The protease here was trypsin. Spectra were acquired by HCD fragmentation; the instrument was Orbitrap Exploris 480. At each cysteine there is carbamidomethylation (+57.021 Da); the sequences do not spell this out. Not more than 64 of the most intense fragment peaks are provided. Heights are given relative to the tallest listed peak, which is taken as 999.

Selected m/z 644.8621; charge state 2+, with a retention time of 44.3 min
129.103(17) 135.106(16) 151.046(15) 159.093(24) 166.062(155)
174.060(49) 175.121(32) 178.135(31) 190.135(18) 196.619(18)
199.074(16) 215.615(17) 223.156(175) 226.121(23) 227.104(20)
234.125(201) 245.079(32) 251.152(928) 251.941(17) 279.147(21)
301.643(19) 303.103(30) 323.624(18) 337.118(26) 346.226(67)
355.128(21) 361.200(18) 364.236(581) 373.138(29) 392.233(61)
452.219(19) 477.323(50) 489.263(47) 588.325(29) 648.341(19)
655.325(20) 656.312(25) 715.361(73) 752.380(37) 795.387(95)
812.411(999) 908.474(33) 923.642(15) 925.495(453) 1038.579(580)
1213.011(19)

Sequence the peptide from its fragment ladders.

Precursor m/z = 644.8621, charge = 2+, neutral mass = 1287.710 Da.

Starting from water plus a proton (19.018), the y series reads from the C-terminus:
y1 175.121: +156.103 = R
y2 361.200: +186.079 = W
y3 489.263: +128.063 = Q
y5 715.361: +226.098 = a gap that fits E + P (order open)
y6 812.411: +97.050 = P
y7 925.495: +113.084 = L/I
y8 1038.579: +113.084 = L/I
What is left from the last y ion to MH+: 250.14 = a gap that fits H + L/I (order open)

b series, N-terminal end first, starting from the mass of a proton (1.007):
b2 251.152: +250.145 = a gap that fits H + L/I (order open)
b3 364.236: +113.084 = L/I
b4 477.323: +113.087 = L/I

Together the steps give <250.145>LLP<226.098>QWR, with each open stretch written as its mass. Each L may be isoleucine.

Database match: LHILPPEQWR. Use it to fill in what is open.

250.145 Da is LH, whose residues add up to 250.143.
226.098 Da is PE, whose residues add up to 226.095.
Calculated mass 1287.709 Da; observed 1287.710 Da.

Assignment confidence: 99%
Fragment annotation: 175.121 -> y1 | 361.200 -> y2 | 489.263 -> y3 | 715.361 -> y5 | 812.411 -> y6 | 925.495 -> y7 | 1038.579 -> y8 | 588.325 -> y9(2+) | 251.152 -> b2 | 364.236 -> b3 | 477.323 -> b4 | 795.387 -> y6-NH3 | 908.474 -> y7-NH3 | 346.226 -> b3-H2O | 223.156 -> a2 | 227.104 -> int PE | 452.219 -> int PPEQ | 159.093 -> Imm-W